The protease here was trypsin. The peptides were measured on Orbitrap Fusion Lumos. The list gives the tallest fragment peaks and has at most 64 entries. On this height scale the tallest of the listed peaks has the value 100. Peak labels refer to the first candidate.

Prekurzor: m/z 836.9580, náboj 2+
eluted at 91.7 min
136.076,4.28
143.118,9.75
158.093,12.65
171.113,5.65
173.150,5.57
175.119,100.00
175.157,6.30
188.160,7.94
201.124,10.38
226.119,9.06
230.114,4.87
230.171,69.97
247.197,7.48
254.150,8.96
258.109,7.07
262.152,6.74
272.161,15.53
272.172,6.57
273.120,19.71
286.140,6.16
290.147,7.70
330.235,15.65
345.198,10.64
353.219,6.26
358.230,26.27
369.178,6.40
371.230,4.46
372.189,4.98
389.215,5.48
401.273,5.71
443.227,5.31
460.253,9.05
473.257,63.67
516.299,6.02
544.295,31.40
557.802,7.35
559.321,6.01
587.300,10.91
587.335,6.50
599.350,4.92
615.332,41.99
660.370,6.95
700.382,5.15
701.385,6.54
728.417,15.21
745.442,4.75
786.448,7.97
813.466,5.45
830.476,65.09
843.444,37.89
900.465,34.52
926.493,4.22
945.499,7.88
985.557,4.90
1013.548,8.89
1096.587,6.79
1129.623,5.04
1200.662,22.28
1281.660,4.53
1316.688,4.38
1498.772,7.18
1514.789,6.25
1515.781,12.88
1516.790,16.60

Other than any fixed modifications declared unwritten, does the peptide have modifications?
Yes. To be listed: a TMT 6/10/11-plex tag on the N-terminus.

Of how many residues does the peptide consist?
Peptide length = 14 residues.

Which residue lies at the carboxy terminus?
Arginine, symbol R.

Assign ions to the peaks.
175.12 → y1 +R
290.15 → y2 +D
389.22 → y3 +V
460.25 → y4 +A
559.32 → y5 +V
660.37 → y6 +T
830.48 → y8 +GI
945.50 → y9 +D
1129.62 → y11 +AL
1200.66 → y12 +A
358.23 → b1 +[+229.1629]-Q
473.26 → b2 +D
544.30 → b3 +A
615.33 → b4 +A
728.42 → b5 +L
843.44 → b6 +D
900.47 → b7 +G
1013.55 → b8 +I
158.09 → y1-NH3
273.12 → y2-NH3
372.19 → y3-NH3
443.23 → y4-NH3
1096.59 → b9-H2O
330.24 → a1
516.30 → a3
587.34 → a4
985.56 → a8
143.12 → internal GI-CO
171.11 → internal GI
201.12 → internal TV
254.15 → internal GIT-H2O
258.11 → internal DAA
272.16 → internal GIT
286.14 → internal LDG
371.23 → internal GITV
230.17 → tag ion

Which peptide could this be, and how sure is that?
[+229.1629]-QDAALDGITVAVDR
Est. probability: 0.99
Next best: none found

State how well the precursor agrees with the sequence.
The mass error is +1.2 ppm, as the calculated m/z is 836.9570.

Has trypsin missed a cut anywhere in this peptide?
None present.

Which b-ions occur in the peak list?
b1, b2, b3, b4, b5, b6, b7 and b8.

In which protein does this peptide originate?
Synaptosomal-associated protein 47 (Snap47, Q8R570), residues 384 to 397.